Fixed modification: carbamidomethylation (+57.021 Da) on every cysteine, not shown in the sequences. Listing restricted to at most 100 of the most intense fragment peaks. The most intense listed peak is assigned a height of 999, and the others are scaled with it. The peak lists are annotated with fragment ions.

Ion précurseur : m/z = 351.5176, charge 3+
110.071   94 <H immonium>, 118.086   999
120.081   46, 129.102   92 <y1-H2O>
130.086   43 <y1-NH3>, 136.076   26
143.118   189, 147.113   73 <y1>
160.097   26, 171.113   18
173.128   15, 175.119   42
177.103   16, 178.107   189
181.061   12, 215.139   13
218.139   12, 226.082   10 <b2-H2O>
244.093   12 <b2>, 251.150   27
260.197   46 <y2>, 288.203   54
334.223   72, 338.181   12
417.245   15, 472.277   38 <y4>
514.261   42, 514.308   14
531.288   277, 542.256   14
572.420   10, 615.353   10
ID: ENSLHPDLK
Assignment confidence: very likely, 90%
Mods: none; Formula: C45H73N13O16; Calculated mass: 1051.5298 Da; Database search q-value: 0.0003; Neutral mass: 1051.531 Da; Residues whose order the peaks leave open: E1-N2, S3-H5, P6-D7

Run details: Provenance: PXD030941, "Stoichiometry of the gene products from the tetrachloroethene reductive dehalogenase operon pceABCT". Digestion enzyme: trypsin. Mass spectrometer used: Orbitrap Exploris 480.